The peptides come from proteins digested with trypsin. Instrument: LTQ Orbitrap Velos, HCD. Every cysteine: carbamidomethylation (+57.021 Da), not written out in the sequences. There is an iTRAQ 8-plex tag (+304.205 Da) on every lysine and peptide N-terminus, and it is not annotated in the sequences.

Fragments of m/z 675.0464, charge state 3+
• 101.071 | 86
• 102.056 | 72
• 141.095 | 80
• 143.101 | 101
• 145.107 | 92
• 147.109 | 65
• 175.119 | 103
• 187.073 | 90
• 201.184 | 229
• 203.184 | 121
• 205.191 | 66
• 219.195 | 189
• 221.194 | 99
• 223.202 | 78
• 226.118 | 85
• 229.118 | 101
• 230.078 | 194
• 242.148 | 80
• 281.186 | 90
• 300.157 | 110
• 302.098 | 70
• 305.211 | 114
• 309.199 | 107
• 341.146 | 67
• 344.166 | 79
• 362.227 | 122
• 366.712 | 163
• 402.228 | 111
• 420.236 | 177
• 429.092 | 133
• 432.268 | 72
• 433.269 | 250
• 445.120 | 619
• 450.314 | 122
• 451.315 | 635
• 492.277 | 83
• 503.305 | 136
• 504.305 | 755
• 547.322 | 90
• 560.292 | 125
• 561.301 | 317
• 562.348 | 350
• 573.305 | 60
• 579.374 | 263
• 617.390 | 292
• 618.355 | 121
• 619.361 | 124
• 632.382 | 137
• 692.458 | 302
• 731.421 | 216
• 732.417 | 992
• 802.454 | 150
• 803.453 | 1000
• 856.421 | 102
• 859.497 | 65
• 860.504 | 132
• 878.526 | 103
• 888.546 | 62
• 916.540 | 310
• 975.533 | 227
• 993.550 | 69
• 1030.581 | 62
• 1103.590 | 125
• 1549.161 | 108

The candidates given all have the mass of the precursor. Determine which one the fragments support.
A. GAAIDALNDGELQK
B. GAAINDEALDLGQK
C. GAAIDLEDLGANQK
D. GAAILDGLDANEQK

(A)

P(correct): 0.99
Ions assigned: 101.07 [imm(Q)]; 102.06 [imm(E)]; 187.07 [DA internal]; 229.12 [ID internal]; 230.08 [ND internal]; 242.15 [LQ internal]; 300.16 [AID internal]; 302.10 [DGE internal]; 305.21 [whole tag]; 362.23 [b1]; 433.27 [b2]; 451.32 [y1]; 504.31 [b3]; 562.35 [y2-NH3]; 579.37 [y2]; 617.39 [b4]; 692.46 [y3]; 732.42 [b5]; 803.45 [b6]; 860.50 [y5-H2O]; 878.53 [y5]; 888.55 [a7]; 916.54 [b7]; 975.53 [y6-H2O]; 993.55 [y6]; 1030.58 [b8]